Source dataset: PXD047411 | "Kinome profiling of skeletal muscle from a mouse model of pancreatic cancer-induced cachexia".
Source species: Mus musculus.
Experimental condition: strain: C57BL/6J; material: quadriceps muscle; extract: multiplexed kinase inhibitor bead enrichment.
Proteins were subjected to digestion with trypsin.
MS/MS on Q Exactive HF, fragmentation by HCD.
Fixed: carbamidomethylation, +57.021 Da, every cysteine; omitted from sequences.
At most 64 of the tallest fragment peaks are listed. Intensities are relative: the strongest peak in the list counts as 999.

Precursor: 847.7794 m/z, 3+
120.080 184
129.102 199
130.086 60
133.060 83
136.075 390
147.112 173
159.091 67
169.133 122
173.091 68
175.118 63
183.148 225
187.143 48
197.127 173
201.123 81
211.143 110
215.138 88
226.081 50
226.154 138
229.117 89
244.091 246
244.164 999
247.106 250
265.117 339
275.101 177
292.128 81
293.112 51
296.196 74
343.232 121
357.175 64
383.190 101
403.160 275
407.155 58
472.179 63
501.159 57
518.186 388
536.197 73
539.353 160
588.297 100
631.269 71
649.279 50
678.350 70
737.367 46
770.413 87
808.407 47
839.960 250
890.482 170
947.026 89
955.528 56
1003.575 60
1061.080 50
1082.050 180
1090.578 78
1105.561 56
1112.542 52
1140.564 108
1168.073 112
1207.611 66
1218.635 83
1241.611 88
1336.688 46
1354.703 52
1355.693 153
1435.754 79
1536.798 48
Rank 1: EYQDLLTPLLHQTTEGYPVVPK - very strong, 99%
Formula: C117H181N27O36
Backbone bonds with an ion: 13 of 21
Protein match: Phosphorylase b kinase regulatory subunit beta (Phkb, Q7TSH2)
Position in protein: 379-400
Protein's organism: Mus musculus
Order not shown by the fragments: E1-Y2, P8-L10, T13-Y17, P18-V19
Ions assigned: y1-H2O 129.102 | y1-NH3 130.086 | Y immonium 136.075 | y1 147.112 | int PV-CO 169.133 | int PL-CO 183.148 | int LT-CO 187.143 | int PV 197.127 | int DL-CO 201.123 | int PL 211.143 | int LT 215.138 | y2-H2O 226.154 | int DL 229.117 | int QD 244.091 | y2 244.164 | a2 265.117 | b2-H2O 275.101 | int YQ 292.128 | b2 293.112 | int PVV 296.196 | y3 343.232 | int QDL 357.175 | b3-H2O 403.160 | int YQD 407.155 | b4-H2O 518.186 | b4 536.197 | y5 539.353 | b5-H2O 631.269 | b5 649.279 | y12^2 678.350 | y15^2 839.960 | y16^2 890.482 | y17^2 947.026 | y18^2 1003.575 | y19^2 1061.080 | y10 1090.578 | y11 1218.635 | y12 1355.693